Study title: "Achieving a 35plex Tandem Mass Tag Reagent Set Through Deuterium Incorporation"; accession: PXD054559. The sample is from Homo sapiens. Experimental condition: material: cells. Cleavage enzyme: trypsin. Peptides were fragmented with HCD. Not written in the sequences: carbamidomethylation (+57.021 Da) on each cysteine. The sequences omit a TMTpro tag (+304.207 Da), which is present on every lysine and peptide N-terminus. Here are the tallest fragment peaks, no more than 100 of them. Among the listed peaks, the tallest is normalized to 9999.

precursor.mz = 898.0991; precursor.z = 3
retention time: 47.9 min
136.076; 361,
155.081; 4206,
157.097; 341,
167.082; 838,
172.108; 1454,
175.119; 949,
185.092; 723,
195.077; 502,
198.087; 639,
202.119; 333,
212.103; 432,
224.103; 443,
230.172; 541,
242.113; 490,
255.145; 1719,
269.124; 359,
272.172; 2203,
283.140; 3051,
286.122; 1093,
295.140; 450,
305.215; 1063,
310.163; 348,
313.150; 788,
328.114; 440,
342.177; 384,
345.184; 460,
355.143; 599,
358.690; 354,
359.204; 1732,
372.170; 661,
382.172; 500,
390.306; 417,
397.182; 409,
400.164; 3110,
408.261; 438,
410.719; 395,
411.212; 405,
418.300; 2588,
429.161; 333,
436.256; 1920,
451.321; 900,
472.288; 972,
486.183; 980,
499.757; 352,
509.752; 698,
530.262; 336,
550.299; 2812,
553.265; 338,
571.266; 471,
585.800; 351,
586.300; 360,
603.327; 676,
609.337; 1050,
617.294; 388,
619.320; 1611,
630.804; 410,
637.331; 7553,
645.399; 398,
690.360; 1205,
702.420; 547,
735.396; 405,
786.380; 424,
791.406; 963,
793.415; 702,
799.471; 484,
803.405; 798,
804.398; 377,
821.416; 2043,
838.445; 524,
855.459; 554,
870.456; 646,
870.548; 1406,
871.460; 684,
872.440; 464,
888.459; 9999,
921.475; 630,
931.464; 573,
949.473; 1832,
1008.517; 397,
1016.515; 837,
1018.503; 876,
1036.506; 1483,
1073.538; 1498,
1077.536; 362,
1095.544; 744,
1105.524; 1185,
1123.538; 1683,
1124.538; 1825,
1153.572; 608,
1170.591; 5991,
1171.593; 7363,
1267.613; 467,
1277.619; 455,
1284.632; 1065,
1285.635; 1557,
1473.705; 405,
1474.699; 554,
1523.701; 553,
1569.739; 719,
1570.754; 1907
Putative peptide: MNSPSQSSPGMNPGQPTSMLSPR
Reliability: high
Other possibilities: -
Mods: only the fixed ones; Formula: C104[13C]7H183N31[15N]2O38S3; Error: +0.6 ppm; Cleavages seen: 20 of 22; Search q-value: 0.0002; Neutral mass: 2691.275 Da
Marked peaks:
175.12  y1
272.17  y2
359.20  y3
472.29  y4
603.33  y5
690.36  y6
791.41  y7
888.46  y8
1016.52  y9
1073.54  y10
1170.59  y11
585.80  y11^2
1284.63  y12
1569.74  y15
436.26  b1
550.30  b2
637.33  b3
821.42  b5
949.47  b6
1036.51  b7
1123.54  b8
1277.62  b10
255.15  y2-NH3
342.18  y3-NH3
586.30  y5-NH3
870.46  y8-H2O
499.76  y9-H2O^2
1153.57  y11-NH3
1267.61  y12-NH3
619.32  b3-H2O
803.41  b5-H2O
804.40  b5-NH3
931.46  b6-H2O
1018.50  b7-H2O
1105.52  b8-H2O
408.26  a1
609.34  a3
793.42  a5
921.48  a6
1008.52  a7
1095.54  a8
155.08  int PG
157.10  int SP-CO
167.08  int SP-H2O
185.09  int SP
212.10  int NP
224.10  int SPG-H2O
242.11  int SPG
269.12  int NPG
283.14  int PGQ
286.12  int PGM
295.14  int PSQ-H2O
313.15  int PSQ
397.18  int NPGQ
400.16  int PGMN
530.26  int PTSML
617.29  int PTSMLS
305.22  intact tag
871.46  y8-H2O+i
1124.54  b8+i
1171.59  y11+i
1285.64  y12+i